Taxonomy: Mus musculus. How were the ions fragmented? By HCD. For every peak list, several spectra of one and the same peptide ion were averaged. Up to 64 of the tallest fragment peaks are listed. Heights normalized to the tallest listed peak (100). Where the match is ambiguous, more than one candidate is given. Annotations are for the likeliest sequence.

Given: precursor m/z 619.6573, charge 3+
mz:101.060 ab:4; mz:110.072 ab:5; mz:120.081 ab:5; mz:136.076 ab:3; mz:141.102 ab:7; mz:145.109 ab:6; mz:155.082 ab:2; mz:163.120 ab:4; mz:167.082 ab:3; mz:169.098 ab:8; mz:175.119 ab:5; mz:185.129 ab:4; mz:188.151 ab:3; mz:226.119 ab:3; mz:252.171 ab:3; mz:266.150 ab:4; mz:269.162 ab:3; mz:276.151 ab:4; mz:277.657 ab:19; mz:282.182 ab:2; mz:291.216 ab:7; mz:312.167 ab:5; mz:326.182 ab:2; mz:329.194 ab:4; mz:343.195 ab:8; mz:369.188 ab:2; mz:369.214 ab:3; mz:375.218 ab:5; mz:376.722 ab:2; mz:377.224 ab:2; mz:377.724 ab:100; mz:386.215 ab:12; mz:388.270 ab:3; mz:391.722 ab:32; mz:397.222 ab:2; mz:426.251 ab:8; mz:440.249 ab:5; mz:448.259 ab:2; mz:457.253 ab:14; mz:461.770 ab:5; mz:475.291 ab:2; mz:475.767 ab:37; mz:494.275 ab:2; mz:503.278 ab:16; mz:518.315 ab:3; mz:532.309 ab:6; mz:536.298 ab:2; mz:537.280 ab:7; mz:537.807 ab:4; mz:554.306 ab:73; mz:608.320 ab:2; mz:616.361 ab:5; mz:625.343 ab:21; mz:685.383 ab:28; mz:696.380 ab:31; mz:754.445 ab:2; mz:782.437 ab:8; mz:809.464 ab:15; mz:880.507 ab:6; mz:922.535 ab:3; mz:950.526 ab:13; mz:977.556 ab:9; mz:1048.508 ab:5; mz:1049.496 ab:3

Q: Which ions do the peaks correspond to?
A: y1 175.119 | y3 329.194 | y4 386.215 | y5 457.253 | y6 554.306 | y6 2+ 277.657 | y7 625.343 | y8 696.380 | y9 809.464 | y10 880.507 | y11 977.556 | y12 2+ 537.807 | b1 276.151 | b2 375.218 | b3 503.278 | b4 616.361 | b8 1048.508 | y3-NH3 312.167 | y4-NH3 369.188 | y6-NH3 537.280 | y7-NH3 608.320 | b5-H3PO4 685.383 | b6-H3PO4 782.437 | b8-H3PO4 950.526 | int PA-CO 141.102 | int GP 155.082 | int PA 169.098 | int AL 185.129 | int PAG 226.119 | int PPA 266.150 | int PAL 282.182 | cleaved tag 145.109 | b8 iso1 1049.496

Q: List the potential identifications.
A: [iTRAQ4plex]-MVQLS[Phospho]PPALAAPAGPGR (prob. 99%)